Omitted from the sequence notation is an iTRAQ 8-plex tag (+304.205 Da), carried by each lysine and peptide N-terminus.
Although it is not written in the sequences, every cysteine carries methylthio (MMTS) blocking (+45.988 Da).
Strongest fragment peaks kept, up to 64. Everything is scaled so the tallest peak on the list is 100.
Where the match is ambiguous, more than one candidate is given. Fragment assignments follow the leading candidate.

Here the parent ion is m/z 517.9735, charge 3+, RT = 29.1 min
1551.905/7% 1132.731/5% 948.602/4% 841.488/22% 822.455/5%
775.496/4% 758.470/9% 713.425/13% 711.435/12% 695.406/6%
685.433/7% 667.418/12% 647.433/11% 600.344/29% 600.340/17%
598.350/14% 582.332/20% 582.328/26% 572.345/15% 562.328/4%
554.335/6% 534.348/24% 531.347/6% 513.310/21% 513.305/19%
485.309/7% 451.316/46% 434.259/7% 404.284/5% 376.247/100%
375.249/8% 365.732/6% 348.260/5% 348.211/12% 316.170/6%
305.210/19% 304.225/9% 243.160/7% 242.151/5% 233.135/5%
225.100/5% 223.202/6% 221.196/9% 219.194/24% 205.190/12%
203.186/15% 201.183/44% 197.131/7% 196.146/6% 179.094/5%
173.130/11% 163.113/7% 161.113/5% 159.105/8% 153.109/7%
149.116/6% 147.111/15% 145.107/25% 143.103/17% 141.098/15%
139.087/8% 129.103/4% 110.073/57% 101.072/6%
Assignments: [(101.072, "imm. Q"), (110.073, "imm. H"), (225.100, "internal HS"), (242.151, "internal IQ"), (305.210, "cleaved tag"), (348.211, "b4-H2O++"), (348.260, "a1"), (376.247, "b1"), (451.316, "y1"), (485.309, "a2"), (513.310, "b2"), (572.345, "a3"), (582.332, "b3-H2O"), (598.350, "y2"), (600.340, "b3"), (685.433, "a4"), (695.406, "b4-H2O"), (711.435, "y3"), (713.425, "b4"), (775.496, "y4-CH4SO"), (822.455, "y4-NH3"), (841.488, "b5"), (1551.905, "parent")]
Plausible peptides:
- AHSIQIM[Oxidation]K [99%]
PTMs: oxidation on M7 | Molecular formula: C54[13C]14H118N18[15N]2O18S | Theoretical neutral mass: 1550.9064 Da | Error: -5.0 ppm | Intensity explained: 48% | Backbone bonds with an ion: 7 of 7 | Source protein: Large ribosomal subunit protein eL20 (RPL18A, Q02543) | Protein positions: 121-128 | Precursor neutral mass: 1550.899 Da | Order not fixed by the main ion series: none

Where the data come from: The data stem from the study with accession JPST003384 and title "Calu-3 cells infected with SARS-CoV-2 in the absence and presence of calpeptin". The sample derives from Homo sapiens. Recorded for this sample: strain: Calu-3; material: cells. Enzyme: trypsin. Acquisition instrument: TripleTOF 5600.